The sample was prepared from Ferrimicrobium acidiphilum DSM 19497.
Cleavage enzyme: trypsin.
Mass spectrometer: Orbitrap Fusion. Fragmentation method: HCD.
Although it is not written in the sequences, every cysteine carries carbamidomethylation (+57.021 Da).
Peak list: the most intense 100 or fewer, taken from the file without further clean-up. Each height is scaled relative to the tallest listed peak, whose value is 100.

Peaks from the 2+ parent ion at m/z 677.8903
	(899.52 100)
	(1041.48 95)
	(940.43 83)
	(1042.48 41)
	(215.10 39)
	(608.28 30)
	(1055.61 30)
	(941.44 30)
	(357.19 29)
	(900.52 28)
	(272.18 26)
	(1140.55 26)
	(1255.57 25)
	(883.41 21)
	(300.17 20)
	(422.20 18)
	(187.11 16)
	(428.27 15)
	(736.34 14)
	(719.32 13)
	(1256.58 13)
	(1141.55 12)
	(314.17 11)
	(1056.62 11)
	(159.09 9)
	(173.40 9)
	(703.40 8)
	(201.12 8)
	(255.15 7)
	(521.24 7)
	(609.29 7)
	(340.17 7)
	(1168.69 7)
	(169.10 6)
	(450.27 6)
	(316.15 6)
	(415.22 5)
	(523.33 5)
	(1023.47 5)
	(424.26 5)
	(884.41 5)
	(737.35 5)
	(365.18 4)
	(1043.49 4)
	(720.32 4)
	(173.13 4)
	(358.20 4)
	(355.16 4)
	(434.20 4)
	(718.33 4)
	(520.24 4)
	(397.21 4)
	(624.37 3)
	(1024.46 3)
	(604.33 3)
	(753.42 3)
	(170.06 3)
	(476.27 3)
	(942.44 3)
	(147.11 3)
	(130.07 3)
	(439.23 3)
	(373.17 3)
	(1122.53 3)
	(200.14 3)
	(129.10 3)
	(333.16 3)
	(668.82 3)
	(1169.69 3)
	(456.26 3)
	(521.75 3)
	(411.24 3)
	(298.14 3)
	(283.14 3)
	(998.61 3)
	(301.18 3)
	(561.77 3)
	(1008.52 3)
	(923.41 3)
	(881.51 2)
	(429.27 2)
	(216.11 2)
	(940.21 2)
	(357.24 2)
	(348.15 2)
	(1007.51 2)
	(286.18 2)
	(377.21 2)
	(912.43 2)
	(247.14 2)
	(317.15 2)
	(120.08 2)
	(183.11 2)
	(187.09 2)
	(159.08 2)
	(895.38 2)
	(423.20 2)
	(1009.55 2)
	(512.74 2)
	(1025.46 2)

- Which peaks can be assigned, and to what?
  899.52 (y8) | 1055.61 (y10) | 357.19 (b3) | 900.52 (y8 M+1) | 272.18 (a2) | 300.17 (b2) | 428.27 (a4) | 1056.62 (y10 M+1) | 159.09 (immonium W) | 703.40 (y6) | 1168.69 (y11) | 450.27 (y8^2+) | 523.33 (int. PVVQV) | 424.26 (int. PVVQ) | 358.20 (b3 M+1) | 624.37 (int. PVVQVT) | 604.33 (y5) | 476.27 (y4) | 147.11 (y1) | 129.10 (y1-18) | 1169.69 (y11 M+1) | 456.26 (b4) | 301.18 (b2 M+1) | 881.51 (y8-18) | 429.27 (a4 M+1) | 377.21 (y3)

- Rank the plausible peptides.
  WLGVPVVQVTQ(deam)K
P(correct): 98%
Alternatives: none

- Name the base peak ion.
  Ion: y8. m/z: 899.52. Corresponds to the last 8 residues (PVVQVTQK), charge 1+.

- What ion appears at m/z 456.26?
  m/z 456.26 corresponds to b4, i.e. the first 4 residues (WLGV), charge 1+.

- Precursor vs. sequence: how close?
  Calc. m/z 677.8901, error +0.3 ppm.